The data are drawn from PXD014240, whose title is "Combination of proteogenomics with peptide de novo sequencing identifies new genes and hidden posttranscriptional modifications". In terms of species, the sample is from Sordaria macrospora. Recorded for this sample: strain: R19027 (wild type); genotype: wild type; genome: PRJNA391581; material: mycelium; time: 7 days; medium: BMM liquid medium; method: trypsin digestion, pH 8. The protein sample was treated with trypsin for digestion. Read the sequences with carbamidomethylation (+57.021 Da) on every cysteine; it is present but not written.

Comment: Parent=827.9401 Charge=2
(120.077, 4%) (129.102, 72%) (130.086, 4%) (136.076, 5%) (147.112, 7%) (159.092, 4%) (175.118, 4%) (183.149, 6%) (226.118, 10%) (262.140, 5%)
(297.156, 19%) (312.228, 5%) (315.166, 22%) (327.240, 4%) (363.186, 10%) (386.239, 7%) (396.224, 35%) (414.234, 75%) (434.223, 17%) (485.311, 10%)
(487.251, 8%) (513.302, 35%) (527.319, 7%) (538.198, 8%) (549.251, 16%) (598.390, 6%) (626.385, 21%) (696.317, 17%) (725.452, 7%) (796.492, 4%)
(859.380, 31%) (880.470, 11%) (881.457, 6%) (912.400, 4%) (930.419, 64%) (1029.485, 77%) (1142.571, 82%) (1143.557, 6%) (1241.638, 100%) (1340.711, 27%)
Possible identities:
#1 ADKVVIVAYFDATDK (very high)
Chemical formula: C76H119N17O24 | Error: +2.6 ppm | Matched intensity: 90% | Backbone bonds with an ion: 12 of 14 | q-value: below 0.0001 | Taxon: Sordaria macrospora
Identified fragments:
y1+	147.112
y2+	262.140
y3+	363.186
y4+	434.223
y5+	549.251
y6+	696.317
y7+	859.380
y8+	930.419
y9+	1029.485
y10+	1142.571
y11+	1241.638
y12+	1340.711
b3+	315.166
b4+	414.234
b5+	513.302
b6+	626.385
b7+	725.452
b8+	796.492
y1-H2O+	129.102
y1-NH3+	130.086
y8-H2O+	912.400
b3-H2O+	297.156
b4-H2O+	396.224
a4+	386.239
a6+	598.390
internal VVI	312.228
internal KVV	327.240
imm(Y)	136.076